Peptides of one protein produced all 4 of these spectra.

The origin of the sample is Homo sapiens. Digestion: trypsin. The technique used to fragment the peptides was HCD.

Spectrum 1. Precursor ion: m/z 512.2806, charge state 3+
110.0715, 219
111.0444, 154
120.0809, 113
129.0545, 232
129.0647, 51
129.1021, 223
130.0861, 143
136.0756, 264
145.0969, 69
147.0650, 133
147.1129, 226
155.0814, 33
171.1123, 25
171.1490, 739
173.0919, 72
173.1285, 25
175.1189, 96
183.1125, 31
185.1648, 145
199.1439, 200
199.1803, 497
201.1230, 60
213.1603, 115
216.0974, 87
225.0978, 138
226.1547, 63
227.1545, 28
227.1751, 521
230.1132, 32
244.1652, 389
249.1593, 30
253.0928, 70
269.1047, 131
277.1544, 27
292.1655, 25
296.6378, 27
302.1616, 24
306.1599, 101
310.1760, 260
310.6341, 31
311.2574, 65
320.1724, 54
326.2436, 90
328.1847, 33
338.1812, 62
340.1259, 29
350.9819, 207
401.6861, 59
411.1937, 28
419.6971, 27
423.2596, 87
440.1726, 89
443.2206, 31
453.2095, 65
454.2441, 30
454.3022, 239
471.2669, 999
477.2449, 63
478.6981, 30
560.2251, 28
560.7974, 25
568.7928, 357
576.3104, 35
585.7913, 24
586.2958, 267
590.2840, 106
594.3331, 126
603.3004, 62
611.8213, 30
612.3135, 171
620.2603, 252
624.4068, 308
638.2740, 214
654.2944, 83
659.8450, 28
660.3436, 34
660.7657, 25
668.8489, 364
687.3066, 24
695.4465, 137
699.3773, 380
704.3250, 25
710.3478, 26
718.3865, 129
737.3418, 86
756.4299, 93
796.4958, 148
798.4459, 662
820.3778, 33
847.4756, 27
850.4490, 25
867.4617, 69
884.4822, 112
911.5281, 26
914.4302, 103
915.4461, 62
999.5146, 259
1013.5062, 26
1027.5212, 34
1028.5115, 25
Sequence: VVLSHN(deam)QGLYLYK
ID confidence: probable
Not ruled out: VVLSHNQ(deam)GLYLYK [unlikely]
Same sequence; the site is what is uncertain.
Peak identities (top candidate):
- 147.1129: y1 +K
- 310.1760: y2 +Y
- 423.2596: y3 +L
- 756.4299: y6 +GLY
- 884.4822: y7 +Q
- 999.5146: y8 +N(deam)
- 568.7928: y9^2 +H
- 612.3135: y10^2 +S
- 668.8489: y11^2 +L
- 718.3865: y12^2 +V
- 199.1439: b2 +VV
- 129.1021: y1-H2O
- 130.0861: y1-NH3
- 292.1655: y2-H2O
- 867.4617: y7-NH3
- 603.3004: y10-H2O^2
- 659.8450: y11-H2O^2
- 171.1490: a2
- 320.1724: internal LSH-H2O
- 338.1812: internal LSH
- 340.1259: internal SHN(deam)
- 453.2095: internal LSHN(deam)
- 110.0715: Imm-H
- 136.0756: Imm-Y
- 660.3436: y11-H2O^2+i

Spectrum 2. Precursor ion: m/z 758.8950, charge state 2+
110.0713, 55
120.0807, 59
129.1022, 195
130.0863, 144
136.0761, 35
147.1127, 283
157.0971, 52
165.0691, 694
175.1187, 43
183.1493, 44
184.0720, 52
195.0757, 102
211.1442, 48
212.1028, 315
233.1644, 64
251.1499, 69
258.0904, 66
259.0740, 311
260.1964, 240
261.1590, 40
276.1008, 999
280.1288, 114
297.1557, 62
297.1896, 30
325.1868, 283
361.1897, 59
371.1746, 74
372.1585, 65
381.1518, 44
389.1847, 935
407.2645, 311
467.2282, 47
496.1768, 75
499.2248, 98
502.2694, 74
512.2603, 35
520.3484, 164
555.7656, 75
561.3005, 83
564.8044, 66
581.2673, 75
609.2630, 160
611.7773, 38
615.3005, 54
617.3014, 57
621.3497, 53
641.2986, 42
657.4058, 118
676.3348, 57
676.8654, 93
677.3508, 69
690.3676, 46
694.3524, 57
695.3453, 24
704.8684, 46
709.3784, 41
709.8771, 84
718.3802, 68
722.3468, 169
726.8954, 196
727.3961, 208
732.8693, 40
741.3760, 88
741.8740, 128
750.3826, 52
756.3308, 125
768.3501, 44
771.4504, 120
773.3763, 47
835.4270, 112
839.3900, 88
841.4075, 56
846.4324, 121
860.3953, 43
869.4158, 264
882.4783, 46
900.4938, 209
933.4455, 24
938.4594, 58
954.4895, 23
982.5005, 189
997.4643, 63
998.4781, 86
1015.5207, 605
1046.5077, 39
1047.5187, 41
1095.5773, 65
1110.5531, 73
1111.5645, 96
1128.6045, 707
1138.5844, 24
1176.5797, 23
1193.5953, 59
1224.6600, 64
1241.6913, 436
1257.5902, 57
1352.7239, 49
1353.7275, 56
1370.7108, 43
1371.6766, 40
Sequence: M(ox)QLLDENHLFIK
ID confidence: confident
Peak identities:
- 147.1127: y1 +K
- 260.1964: y2 +I
- 407.2645: y3 +F
- 520.3484: y4 +L
- 657.4058: y5 +H
- 771.4504: y6 +N
- 900.4938: y7 +E
- 1015.5207: y8 +D
- 1128.6045: y9 +L
- 564.8044: y9^2
- 1241.6913: y10 +L
- 621.3497: y10^2
- 276.1008: b2 +M(ox)Q
- 389.1847: b3 +L
- 502.2694: b4 +L
- 617.3014: b5 +D
- 499.2248: b8^2 +ENH
- 555.7656: b9^2 +L
- 1257.5902: b10 +F
- 129.1022: y1-H2O
- 130.0863: y1-NH3
- 882.4783: y7-H2O
- 1224.6600: y10-NH3
- 1352.7239: y11-NH3
- 676.8654: y11-NH3^2
- 212.1028: b2-CH4SO
- 258.0904: b2-H2O
- 259.0740: b2-NH3
- 325.1868: b3-CH4SO
- 371.1746: b3-H2O
- 372.1585: b3-NH3
- 933.4455: b8-CH4SO
- 1193.5953: b10-CH4SO
- 361.1897: a3
- 726.8954: prec-CH4SO^2
- 750.3826: prec-NH3^2
- 233.1644: internal LF-CO
- 251.1499: internal HL
- 261.1590: internal LF
- 381.1518: internal ENH
- 496.1768: internal DENH
- 512.2603: internal NHLF
- 110.0713: Imm-H
- 120.0807: Imm-F
- 727.3961: prec-CH4SO^2+i
- 1353.7275: y11-NH3+i

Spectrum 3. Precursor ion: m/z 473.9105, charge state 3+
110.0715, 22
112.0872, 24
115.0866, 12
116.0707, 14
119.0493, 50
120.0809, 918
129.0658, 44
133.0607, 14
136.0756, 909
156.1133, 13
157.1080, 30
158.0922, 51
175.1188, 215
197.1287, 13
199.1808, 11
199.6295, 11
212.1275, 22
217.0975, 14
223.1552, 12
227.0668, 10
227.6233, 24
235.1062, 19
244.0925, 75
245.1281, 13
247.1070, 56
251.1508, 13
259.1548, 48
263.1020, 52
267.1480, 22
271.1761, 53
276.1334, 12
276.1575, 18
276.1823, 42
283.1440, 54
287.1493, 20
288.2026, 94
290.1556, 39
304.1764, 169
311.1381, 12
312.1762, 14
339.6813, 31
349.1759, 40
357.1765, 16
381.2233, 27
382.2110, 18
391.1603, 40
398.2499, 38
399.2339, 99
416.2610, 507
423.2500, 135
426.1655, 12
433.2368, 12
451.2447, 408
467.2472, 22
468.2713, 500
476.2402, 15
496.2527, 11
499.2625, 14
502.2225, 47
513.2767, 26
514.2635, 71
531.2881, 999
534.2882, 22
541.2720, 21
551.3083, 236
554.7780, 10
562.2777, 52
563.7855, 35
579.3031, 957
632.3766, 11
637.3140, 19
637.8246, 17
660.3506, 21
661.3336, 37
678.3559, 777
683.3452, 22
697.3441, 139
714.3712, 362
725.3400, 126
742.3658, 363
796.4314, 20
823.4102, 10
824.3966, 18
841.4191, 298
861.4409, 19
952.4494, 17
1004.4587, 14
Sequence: RFFQYFDQLR
ID confidence: confident
Peak identities:
- 175.1188: y1 +R
- 288.2026: y2 +L
- 416.2610: y3 +Q
- 531.2881: y4 +D
- 678.3559: y5 +F
- 339.6813: y5^2
- 841.4191: y6 +Y
- 304.1764: b2 +RF
- 451.2447: b3 +F
- 579.3031: b4 +Q
- 290.1556: b4^2
- 742.3658: b5 +Y
- 1004.4587: b7 +FD
- 157.1080: y1-H2O
- 158.0922: y1-NH3
- 271.1761: y2-NH3
- 398.2499: y3-H2O
- 399.2339: y3-NH3
- 513.2767: y4-H2O
- 514.2635: y4-NH3
- 660.3506: y5-H2O
- 661.3336: y5-NH3
- 823.4102: y6-H2O
- 824.3966: y6-NH3
- 952.4494: y7-NH3
- 476.2402: y7-H2O^2
- 287.1493: b2-NH3
- 433.2368: b3-H2O
- 562.2777: b4-NH3
- 725.3400: b5-NH3
- 276.1823: a2
- 423.2500: a3
- 551.3083: a4
- 714.3712: a5
- 235.1062: internal FD-CO
- 244.0925: internal DQ
- 263.1020: internal FD
- 276.1334: internal FQ
- 283.1440: internal YF-CO
- 311.1381: internal YF
- 357.1765: internal DQL
- 391.1603: internal FDQ
- 426.1655: internal YFD
- 112.0872: Imm-R-NH3
- 120.0809: Imm-F
- 136.0756: Imm-Y

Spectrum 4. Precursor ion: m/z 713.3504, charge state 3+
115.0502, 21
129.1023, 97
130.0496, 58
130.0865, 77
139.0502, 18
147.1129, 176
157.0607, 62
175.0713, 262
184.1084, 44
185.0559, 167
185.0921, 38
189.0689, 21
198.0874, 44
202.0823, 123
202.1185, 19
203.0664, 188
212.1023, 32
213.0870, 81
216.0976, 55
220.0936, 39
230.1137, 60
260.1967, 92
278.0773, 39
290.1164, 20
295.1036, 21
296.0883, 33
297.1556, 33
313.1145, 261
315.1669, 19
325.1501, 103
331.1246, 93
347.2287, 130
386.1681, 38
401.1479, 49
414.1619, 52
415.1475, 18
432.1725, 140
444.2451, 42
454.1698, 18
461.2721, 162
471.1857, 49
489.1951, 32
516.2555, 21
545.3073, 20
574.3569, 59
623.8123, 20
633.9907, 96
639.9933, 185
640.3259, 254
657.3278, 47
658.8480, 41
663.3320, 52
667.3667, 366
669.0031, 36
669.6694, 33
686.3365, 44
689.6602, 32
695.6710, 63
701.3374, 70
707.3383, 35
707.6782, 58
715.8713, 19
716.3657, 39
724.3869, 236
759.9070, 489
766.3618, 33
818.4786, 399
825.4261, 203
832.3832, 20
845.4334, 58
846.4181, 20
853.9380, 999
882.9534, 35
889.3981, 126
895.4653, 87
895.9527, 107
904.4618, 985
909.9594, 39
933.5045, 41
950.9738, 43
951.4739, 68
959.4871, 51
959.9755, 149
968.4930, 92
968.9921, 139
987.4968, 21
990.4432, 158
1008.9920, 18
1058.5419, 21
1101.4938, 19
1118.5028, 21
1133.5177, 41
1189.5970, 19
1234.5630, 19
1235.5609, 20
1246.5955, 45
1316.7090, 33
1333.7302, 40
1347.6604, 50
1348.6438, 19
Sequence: DSQTGMANPFRDPFINSLK
ID confidence: confident
Peak identities:
- 147.1129: y1 +K
- 260.1967: y2 +L
- 347.2287: y3 +S
- 461.2721: y4 +N
- 574.3569: y5 +I
- 818.4786: y7 +PF
- 933.5045: y8 +D
- 545.3073: y9^2 +R
- 1333.7302: y11 +PF
- 667.3667: y11^2
- 724.3869: y12^2 +N
- 759.9070: y13^2 +A
- 825.4261: y14^2 +M
- 853.9380: y15^2 +G
- 904.4618: y16^2 +T
- 968.4930: y17^2 +Q
- 203.0664: b2 +DS
- 331.1246: b3 +Q
- 432.1725: b4 +T
- 489.1951: b5 +G
- 129.1023: y1-H2O
- 130.0865: y1-NH3
- 444.2451: y4-NH3
- 1316.7090: y11-NH3
- 658.8480: y11-NH3^2
- 715.8713: y12-NH3^2
- 895.9527: y16-NH3^2
- 959.4871: y17-H2O^2
- 959.9755: y17-NH3^2
- 185.0559: b2-H2O
- 313.1145: b3-H2O
- 414.1619: b4-H2O
- 415.1475: b4-NH3
- 471.1857: b5-H2O
- 175.0713: a2
- 707.6782: prec-NH3^3
- 184.1084: internal NP-CO
- 185.0921: internal DP-CO
- 189.0689: internal GM
- 198.0874: internal SQ-H2O
- 202.0823: internal NS
- 202.1185: internal QT-CO
- 212.1023: internal NP
- 213.0870: internal DP
- 216.0976: internal SQ
- 230.1137: internal QT
- 290.1164: internal TGM
- 297.1556: internal INS-H2O
- 315.1669: internal INS
- 516.2555: internal PFRD
- 968.9921: y17^2+i

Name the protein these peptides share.
DET1 homolog (DET1, Q7L5Y6).

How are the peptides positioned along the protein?
VVLSHNQGLYLYK (214-226), DSQTGMANPFRDPFINSLK (278-296), RFFQYFDQLR (318-327), MQLLDENHLFIK (334-345).

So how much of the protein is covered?
10% coverage, from 54 of 550 residues.